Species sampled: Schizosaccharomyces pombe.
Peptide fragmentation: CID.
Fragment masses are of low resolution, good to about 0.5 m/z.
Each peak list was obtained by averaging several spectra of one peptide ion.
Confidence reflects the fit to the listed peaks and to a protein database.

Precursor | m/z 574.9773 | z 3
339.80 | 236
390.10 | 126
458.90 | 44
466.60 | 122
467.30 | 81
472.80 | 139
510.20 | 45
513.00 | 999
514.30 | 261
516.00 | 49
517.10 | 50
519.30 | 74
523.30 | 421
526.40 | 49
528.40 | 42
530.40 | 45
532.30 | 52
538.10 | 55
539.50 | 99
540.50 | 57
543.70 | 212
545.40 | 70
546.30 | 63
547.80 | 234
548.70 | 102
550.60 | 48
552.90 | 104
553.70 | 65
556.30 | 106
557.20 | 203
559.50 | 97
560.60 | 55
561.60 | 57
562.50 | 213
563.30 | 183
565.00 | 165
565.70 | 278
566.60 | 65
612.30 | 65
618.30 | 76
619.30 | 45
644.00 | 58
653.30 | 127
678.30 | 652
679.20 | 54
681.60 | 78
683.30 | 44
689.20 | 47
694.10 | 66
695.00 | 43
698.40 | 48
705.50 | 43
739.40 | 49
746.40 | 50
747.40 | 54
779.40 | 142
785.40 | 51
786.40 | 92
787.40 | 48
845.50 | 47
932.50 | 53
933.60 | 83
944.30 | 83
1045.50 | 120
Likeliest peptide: APHILVEALTPDFSGR, strong
Backbone bonds with an ion: 5 of 15 | Taxon: Schizosaccharomyces pombe | Order taken from the database: A1-I4, V6-L9, P11-S14, G15-R16
Peaks accounted for: 678.30 [y6], 339.80 [y6++], 779.40 [y7], 390.10 [y7++], 653.30 [y12++], 532.30 [b5], 472.80 [b9++], 1045.50 [b10], 523.30 [b10++], 746.40 [b14++], 513.00 [y14-H2O+++], 514.30 [b5-H2O or b10-H2O++], 679.20 [y6 iso1]